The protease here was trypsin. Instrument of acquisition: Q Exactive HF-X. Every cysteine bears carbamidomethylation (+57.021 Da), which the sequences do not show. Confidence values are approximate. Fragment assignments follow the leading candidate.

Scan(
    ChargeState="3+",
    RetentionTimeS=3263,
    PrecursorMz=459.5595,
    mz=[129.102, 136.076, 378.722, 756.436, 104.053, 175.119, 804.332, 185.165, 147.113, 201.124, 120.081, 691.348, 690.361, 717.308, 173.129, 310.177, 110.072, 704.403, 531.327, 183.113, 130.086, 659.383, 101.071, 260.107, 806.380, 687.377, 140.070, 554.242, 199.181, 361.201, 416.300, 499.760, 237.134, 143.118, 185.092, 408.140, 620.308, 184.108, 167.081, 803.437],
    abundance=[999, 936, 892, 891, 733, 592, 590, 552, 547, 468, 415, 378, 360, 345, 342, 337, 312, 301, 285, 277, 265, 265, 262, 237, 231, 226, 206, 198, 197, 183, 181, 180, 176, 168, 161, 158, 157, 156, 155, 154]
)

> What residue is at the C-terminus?
Residue: arginine (R).

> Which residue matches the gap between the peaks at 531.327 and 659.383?
Observed difference: 128.056. Matching residue: glutamine (Q). Residue mass: 128.059.

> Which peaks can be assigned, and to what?
175.119	y1
416.300	y3
531.327	y4
659.383	y5
756.436	y6
378.722	y6++
499.760	y8-NH3++
101.071	Imm-Q
104.053	Imm-M

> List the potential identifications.
ETMQMPQDIKR, probability 0.99